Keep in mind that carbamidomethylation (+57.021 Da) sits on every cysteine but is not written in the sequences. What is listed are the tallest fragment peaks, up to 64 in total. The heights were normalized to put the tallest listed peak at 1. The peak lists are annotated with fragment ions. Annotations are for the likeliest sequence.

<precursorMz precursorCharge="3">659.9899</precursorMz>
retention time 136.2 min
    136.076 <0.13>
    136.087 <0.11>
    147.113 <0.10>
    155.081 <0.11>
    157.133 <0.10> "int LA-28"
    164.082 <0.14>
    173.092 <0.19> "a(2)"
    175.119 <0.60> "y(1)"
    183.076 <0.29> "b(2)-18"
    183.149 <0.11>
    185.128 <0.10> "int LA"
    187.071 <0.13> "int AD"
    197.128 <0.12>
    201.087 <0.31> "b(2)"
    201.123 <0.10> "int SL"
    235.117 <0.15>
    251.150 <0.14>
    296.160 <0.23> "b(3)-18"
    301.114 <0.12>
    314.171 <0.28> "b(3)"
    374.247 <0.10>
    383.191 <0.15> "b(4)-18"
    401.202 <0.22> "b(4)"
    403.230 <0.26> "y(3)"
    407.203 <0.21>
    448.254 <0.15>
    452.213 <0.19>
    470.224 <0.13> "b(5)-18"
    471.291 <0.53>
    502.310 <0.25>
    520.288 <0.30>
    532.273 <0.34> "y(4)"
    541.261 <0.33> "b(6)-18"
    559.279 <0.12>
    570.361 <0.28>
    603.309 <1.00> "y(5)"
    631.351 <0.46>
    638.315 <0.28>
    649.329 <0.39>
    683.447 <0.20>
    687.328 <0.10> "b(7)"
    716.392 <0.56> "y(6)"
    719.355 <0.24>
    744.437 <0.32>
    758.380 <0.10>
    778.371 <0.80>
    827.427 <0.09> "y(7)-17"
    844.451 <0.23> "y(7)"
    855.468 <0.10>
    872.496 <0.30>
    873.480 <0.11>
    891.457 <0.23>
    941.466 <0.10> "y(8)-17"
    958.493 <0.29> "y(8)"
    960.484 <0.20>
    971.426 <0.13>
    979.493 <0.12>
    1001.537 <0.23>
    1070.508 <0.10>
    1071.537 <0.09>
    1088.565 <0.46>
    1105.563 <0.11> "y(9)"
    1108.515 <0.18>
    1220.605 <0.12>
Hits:
- [Delta:H(2)C(2)]-SSLSSAQADFNQLAELDR, highly likely
Modifications: an acetaldehyde adduct on the N-terminus | Mass error: +2.0 ppm | Intensity explained: 42% | Backbone bonds with an ion: 12 of 17

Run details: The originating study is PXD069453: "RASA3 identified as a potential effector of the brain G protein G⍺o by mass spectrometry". The analysed material came from Mus musculus. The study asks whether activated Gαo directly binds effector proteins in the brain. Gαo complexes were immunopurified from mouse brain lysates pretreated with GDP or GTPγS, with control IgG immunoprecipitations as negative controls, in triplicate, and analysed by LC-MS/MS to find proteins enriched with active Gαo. The digestion used trypsin. The measurements were made on Q Exactive Plus.